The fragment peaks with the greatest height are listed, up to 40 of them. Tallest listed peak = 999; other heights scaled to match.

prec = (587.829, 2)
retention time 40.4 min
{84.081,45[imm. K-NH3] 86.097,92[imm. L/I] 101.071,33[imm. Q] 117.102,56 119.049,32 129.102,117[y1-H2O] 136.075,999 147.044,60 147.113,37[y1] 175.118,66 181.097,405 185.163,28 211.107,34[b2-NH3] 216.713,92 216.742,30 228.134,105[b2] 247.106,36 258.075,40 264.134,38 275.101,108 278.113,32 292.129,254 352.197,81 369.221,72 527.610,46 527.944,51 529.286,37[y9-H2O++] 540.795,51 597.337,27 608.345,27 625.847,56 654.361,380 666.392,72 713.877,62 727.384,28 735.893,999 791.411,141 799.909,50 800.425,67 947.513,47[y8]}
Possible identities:
  VQMEELGKLK - 0.60
Neutral mass: 1173.643 Da

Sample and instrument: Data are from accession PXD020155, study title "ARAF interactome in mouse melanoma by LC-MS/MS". Biological source: Mus musculus. The enzyme used for digestion was trypsin. Tandem mass spectra were obtained on Q Exactive HF-X by means of HCD fragmentation.